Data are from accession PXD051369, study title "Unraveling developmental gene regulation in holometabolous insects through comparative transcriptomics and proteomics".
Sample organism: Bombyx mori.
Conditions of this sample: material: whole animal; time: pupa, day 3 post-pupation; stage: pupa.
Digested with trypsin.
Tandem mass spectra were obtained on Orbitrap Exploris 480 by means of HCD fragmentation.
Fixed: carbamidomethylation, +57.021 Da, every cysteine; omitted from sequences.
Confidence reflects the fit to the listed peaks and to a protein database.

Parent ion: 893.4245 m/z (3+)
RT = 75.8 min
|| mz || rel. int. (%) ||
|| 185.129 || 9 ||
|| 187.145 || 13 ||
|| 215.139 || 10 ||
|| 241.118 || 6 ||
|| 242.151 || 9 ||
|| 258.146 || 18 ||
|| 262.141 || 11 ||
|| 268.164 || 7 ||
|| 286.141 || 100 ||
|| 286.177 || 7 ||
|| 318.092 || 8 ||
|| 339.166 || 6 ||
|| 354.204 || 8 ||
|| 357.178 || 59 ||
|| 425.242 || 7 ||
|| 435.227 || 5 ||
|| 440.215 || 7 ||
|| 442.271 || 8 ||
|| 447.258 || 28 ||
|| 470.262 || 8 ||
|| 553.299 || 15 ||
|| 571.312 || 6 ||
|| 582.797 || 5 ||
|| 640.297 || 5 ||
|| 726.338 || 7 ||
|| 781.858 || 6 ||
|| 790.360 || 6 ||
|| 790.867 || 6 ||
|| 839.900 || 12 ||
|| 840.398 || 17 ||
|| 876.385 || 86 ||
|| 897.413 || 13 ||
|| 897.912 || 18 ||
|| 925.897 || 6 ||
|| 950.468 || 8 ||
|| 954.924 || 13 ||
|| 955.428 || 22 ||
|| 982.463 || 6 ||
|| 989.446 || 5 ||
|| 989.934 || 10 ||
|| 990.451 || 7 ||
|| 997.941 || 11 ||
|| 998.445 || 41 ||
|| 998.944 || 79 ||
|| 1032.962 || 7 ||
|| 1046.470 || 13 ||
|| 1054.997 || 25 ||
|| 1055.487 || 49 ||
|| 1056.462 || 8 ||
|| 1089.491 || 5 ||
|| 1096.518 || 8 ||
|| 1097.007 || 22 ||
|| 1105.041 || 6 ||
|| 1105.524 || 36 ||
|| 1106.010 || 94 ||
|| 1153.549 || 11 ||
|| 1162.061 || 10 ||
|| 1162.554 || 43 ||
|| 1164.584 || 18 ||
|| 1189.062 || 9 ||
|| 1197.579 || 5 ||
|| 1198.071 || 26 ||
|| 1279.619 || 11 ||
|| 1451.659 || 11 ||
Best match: no confident match
Measured neutral mass: 2677.252 Da